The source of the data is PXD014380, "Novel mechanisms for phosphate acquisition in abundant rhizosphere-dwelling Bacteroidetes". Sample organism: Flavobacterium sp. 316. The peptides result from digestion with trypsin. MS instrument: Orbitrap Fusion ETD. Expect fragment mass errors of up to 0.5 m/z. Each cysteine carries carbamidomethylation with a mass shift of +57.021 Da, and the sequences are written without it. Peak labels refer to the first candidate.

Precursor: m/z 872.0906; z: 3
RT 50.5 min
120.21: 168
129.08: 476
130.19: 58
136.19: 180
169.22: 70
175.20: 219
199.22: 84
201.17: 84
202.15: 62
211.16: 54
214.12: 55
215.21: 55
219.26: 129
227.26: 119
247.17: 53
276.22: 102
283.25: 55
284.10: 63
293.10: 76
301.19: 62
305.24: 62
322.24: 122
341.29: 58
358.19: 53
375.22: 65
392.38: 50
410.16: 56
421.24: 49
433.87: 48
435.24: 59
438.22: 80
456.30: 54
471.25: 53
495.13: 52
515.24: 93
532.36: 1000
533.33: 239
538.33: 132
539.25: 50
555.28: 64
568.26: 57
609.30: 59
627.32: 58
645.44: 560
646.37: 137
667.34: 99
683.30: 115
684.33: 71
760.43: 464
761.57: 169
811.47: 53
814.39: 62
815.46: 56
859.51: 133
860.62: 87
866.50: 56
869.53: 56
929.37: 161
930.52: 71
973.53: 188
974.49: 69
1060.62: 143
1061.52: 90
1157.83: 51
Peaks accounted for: 532.36 (y4), 645.44 (y5), 760.43 (y6), 533.33 (y4 iso1), 175.20 (y1), 973.53 (y8), 136.19 (Y immonium), 761.57 (y6 iso1), 120.21 (F immonium), 929.37 (b7), 1060.62 (y9), 646.37 (y5 iso1), 859.51 (y7), 538.33 (b4), 219.26 (a2), 322.24 (y2), 683.30 (b12-H2O++), 667.34 (b5), 515.24 (y4-NH3), 1061.52 (y9 iso1), 860.62 (y7 iso1), 930.52 (b7 iso1), 375.22 (b3), 305.24 (y2-NH3), 814.39 (b6), 435.24 (y3), 869.53 (b16-H2O++), 247.17 (b2), 358.19 (b3-NH3), 539.25 (b4 iso1)
Possible sequences: {"VFKYEFDPEGGNGNSNVDIPLFR": "99%"}
Elemental formula: C119H172N30O37
Precursor mass error: +0.0 ppm
Cleavages seen: 15 of 22
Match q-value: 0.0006
Stretches of unproven order: V1-F2, P8-N14